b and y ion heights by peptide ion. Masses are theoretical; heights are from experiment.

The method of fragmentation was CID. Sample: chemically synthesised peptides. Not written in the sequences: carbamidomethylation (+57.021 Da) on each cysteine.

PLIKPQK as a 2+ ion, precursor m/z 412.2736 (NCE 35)
147.113 5 y1
211.144 41 b2
226.665 3 b4(2+)
275.171 6 y2
307.205 2 y5(2+)
324.228 8 b3
339.221 1 b6(2+)
363.747 14 y6(2+)
372.224 23 y3
452.323 5 b4
500.319 19 y4
549.376 3 b5
613.403 100 y5
677.434 13 b6
726.487 19 y6

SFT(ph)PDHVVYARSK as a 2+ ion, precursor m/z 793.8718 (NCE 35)
234.145 1 y2
235.108 2 b2
362.211 5 y6(2+)
383.134 3 b6(2+)
390.246 5 y3
416.122 12 b3
432.668 2 b7(2+)
461.283 10 y4
480.275 22 y8(2+)
482.202 3 b8(2+)
513.174 2 b4
537.788 20 y9(2+)
563.734 10 b9(2+)
586.315 88 y10(2+)
599.252 4 b10(2+)
624.346 32 y5
628.201 100 b5
677.303 16 b11(2+)
720.819 7 b12(2+)
723.415 37 y6
765.260 9 b6
822.483 12 y7
864.329 6 b7
959.542 34 y8
963.397 9 b8
1074.569 3 y9
1126.460 6 b9
1171.622 22 y10
1197.498 1 b10
1353.599 2 b11
1440.631 1 b12

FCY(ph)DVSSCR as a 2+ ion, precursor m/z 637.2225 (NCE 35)
308.106 19 b2
335.150 6 y2
362.158 1 y6(2+)
422.182 25 y3
483.673 2 y7(2+)
509.214 82 y4
551.136 19 b3
563.688 42 y8(2+)
608.282 30 y5
666.163 19 b4
723.309 26 y6
765.231 27 b5
852.263 6 b6
939.295 2 b7
966.339 100 y7
1099.326 2 b8
1126.369 5 y8

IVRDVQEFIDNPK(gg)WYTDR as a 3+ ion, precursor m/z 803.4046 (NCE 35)
290.146 4 y2
356.211 2 b6(2+)
369.261 4 b3
370.672 3 y5(2+)
391.194 19 y3
420.732 4 b7(2+)
484.288 7 b4
491.741 6 y6(2+)
494.267 11 b8(2+)
540.267 100 y7(2+)
550.809 8 b9(2+)
554.257 62 y4
583.356 10 b5
597.289 50 y8(2+)
608.322 9 b10(2+)
654.802 9 y9(2+)
665.344 10 b11(2+)
711.415 28 b6
713.870 8 b12(2+)
740.336 90 y5
784.878 11 y11(2+)
834.939 7 b13(2+)
840.457 34 b7
849.400 3 y12(2+)
913.429 5 y13(2+)
927.979 11 b14(2+)
962.963 2 y14(2+)
982.474 14 y6
987.526 45 b8
1009.510 10 b15(2+)
1020.477 3 y15(2+)
1060.034 3 b16(2+)
1079.527 45 y7
1098.527 3 y16(2+)
1100.610 35 b9
1117.547 13 b17(2+)
1148.061 3 y17(2+)
1193.570 15 y8
1215.637 43 b10
1308.597 19 y9
1329.680 44 b11
1421.681 3 y10
1426.733 1 b12

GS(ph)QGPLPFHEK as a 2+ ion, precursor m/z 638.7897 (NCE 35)
276.155 11 y2
353.086 1 b3
410.107 3 b4
413.214 13 y3
434.240 1 y7(2+)
462.751 3 y8(2+)
501.216 3 b9(2+)
507.160 5 b5
526.780 37 y9(2+)
560.283 5 y4
610.279 10 y10(2+)
620.244 27 b6
657.336 100 y5
717.297 1 b7
867.472 17 y7
924.494 21 y8
1001.424 8 b9
1130.467 3 b10

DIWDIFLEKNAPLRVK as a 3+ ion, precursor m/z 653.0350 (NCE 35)
229.118 2 b2
306.713 1 y5(2+)
415.198 1 b3
463.301 2 y8(2+)
527.822 2 y9(2+)
530.225 3 b4
584.364 3 y10(2+)
612.419 11 y5
643.309 2 b5
673.343 2 b11(2+)
683.456 1 y6
714.440 4 y12(2+)
771.954 21 y13(2+)
797.499 2 y7
856.462 6 b14(2+)
864.993 100 y14(2+)

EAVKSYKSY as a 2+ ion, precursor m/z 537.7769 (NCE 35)
182.081 30 y1
201.087 20 b2
269.113 92 y2
300.155 12 b3
339.676 1 b6(2+)
388.203 17 y6(2+)
397.208 14 y3
403.724 6 b7(2+)
428.250 3 b4
437.737 100 y7(2+)
447.240 85 b8(2+)
473.256 40 y8(2+)
515.282 19 b5
560.271 21 y4
647.304 71 y5
678.346 20 b6
775.398 55 y6
806.441 89 b7
874.467 19 y7
893.473 10 b8

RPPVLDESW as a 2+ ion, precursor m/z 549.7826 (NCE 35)
205.097 33 y1
254.161 7 b2
292.129 29 y2
351.214 1 b3
404.222 2 b7(2+)
421.172 5 y3
447.738 16 b8(2+)
450.282 23 b4
536.199 13 y4
563.366 25 b5
649.283 14 y5
678.393 15 b6
748.351 3 y6
807.436 47 b7
845.404 6 y7
894.468 100 b8

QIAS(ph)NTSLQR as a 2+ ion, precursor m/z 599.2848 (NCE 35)
175.119 24 y1
242.150 32 b2
303.178 95 y2
313.187 11 b3
359.696 11 y6(2+)
416.262 55 y3
443.195 14 y7(2+)
478.714 95 y8(2+)
480.185 11 b4
503.294 100 y4
535.255 22 y9(2+)
604.341 38 y5
695.276 13 b6
718.384 20 y6
782.308 3 b7
885.383 43 y7
895.392 10 b8
956.420 66 y8
1023.451 22 b9
1069.504 1 y9

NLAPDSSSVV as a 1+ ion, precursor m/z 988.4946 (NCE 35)
478.251 3 y5
593.278 1 y6
598.283 3 b6
685.315 7 b7
690.330 73 y7
761.368 28 y8
772.347 18 b8
871.416 100 b9
874.452 7 y9

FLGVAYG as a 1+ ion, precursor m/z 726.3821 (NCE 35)
239.103 2 y2
261.160 5 b2
310.140 1 y3
318.181 7 b3
409.208 1 y4
417.250 20 b4
466.230 5 y5
488.287 48 b5
651.350 100 b6